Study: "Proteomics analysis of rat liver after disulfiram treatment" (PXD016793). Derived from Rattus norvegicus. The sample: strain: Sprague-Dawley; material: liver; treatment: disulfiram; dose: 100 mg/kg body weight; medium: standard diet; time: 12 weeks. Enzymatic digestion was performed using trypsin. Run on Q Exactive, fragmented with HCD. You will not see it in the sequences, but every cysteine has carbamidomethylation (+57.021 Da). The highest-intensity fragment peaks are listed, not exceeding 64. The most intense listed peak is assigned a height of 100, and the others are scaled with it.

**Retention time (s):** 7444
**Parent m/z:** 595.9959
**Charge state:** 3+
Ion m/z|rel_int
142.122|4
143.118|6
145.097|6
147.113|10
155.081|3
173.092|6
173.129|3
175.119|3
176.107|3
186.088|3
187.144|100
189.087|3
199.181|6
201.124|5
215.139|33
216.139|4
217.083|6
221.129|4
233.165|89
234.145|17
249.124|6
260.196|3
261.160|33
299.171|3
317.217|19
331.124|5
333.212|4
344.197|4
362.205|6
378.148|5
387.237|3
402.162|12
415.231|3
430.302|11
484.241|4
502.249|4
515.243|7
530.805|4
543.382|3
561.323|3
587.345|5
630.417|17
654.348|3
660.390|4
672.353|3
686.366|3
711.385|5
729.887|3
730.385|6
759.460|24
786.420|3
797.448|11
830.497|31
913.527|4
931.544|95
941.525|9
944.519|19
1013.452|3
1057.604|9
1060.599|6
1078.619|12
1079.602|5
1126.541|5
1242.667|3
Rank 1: TLISENAIFHVDLVSK, probability 0.99
Formula: C81H132N20O25
Precursor error: -0.8 ppm
Explained intensity: 32%
Backbone bonds with an ion: 12 of 15
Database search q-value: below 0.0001
Organism: Rattus norvegicus
Order taken from the database: T1-L2, N6-A7, D12-L13
Labelled peaks: 147.113: y1, 187.144: a2, 215.139: b2, 234.145: y2, 299.171: int NAI, 331.124: int SEN, 333.212: y3, 402.162: int SENA, 561.323: y5, 660.390: y6, 686.366: y12^2, 729.887: y13^2, 786.420: y14^2, 797.448: y7, 944.519: y8, 1057.604: y9, 1242.667: y11
Likely co-fragmented peptide: LFTAESLIGLK [z=2] - 260.196: y2, 261.160: b2, 317.217: y3, 362.205: b3, 430.302: y4, 543.382: y5, 630.417: y6, 759.460: y7, 830.497: y8, 931.544: y9, 1078.619: y10